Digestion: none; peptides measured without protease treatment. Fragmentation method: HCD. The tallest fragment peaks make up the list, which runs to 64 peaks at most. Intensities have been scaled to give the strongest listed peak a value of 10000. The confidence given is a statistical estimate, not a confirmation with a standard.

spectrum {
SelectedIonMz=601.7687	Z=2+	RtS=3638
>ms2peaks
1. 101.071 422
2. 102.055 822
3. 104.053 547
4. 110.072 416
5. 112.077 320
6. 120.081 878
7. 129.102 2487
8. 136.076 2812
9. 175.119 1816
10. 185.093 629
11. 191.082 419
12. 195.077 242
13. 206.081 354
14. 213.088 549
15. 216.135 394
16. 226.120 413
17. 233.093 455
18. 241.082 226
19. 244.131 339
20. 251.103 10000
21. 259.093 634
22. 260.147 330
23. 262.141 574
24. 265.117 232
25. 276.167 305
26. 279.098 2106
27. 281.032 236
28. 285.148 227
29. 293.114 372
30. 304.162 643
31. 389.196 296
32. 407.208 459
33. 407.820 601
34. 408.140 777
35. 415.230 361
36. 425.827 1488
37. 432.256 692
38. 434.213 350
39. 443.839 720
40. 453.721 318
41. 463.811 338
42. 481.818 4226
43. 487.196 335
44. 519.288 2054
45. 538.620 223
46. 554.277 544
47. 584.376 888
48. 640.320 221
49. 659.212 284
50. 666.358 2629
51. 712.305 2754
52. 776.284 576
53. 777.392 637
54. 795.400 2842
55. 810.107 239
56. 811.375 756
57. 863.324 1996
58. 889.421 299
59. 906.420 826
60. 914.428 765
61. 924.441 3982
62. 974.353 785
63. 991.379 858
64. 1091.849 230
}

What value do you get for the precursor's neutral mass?
1201.523 Da, which is the difference m/z − 1.00728 multiplied by 2.

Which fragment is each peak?
251.103 a2 | 924.441 y7 | 795.400 y6 | 136.076 immonium Y | 666.358 y5 | 279.098 b2 | 519.288 y4 | 175.119 y1 | 120.081 immonium F | 102.055 immonium E | 408.140 b3 | 432.256 y3 | 304.162 y2 | 777.392 y6-H2O | 259.093 internal EE | 216.135 internal SK | 293.114 internal YE | 415.230 y3-NH3 | 260.147 y4(2+) | 453.721 y7-H2O(2+) | 389.196 y6-H2O(2+) | 265.117 internal YE-CO | 241.082 internal EE-H2O

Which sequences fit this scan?
* DYEEFSKER (confidence 0.99)

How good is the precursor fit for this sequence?
Theoretical m/z 601.7698; mass error -1.9 ppm.

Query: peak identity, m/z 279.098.
m/z: 279.098 | Ion: b2 | Description: the first 2 residues (DY), charge 1+

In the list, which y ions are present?
y1, y2, y3, y4, y5, y6 and y7.

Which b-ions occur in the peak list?
b2 and b3.